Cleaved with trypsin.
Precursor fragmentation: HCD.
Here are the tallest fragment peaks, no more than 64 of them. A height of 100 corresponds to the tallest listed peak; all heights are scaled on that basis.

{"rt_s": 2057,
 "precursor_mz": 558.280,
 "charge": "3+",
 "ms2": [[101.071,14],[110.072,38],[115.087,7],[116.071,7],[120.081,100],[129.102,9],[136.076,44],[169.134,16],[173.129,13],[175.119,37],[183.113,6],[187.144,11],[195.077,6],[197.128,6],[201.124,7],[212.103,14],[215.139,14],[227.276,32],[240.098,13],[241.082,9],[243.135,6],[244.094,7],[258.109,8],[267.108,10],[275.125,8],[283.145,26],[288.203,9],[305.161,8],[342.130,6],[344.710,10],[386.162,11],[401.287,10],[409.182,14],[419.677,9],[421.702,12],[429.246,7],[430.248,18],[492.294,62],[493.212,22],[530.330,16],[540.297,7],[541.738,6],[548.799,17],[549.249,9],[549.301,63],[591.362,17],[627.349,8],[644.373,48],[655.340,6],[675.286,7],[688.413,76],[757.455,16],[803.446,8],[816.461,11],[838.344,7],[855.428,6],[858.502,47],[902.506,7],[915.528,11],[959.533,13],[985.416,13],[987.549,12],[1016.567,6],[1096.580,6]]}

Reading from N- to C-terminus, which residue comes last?
Arginine, symbol R.

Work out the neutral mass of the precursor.
1671.818 Da, which is the difference m/z − 1.00728 multiplied by 3.

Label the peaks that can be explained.
175.119: y1 | 492.294: y4 | 591.362: y5 | 688.413: y6 | 344.710: y6²⁺ | 803.446: y7 | 902.506: y8 | 959.533: y9 | 1096.580: y10 | 548.799: y10²⁺ | 386.162: b6²⁺ | 985.416: b8 | 493.212: b8²⁺ | 541.738: b9²⁺ | 305.161: y2-NH3 | 283.145: a2 | 169.134: int(PV-CO) | 197.128: int(PV) | 267.108: int(EH) | 275.125: int(HH) | 409.182: int(HGVD) | 110.072: immonium H | 120.081: immonium F | 136.076: immonium Y

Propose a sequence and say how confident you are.
FYEHHGVDPVGIFR
Match confidence: confident, 99%
Other candidates: n/a
Probable second peptide in the scan: QETLNEILR (2+), giving 258.109: b2 | 288.203: y2 | 401.287: y3 | 530.330: y4 | 644.373: y5 | 757.455: y6 | 858.502: y7 | 987.549: y8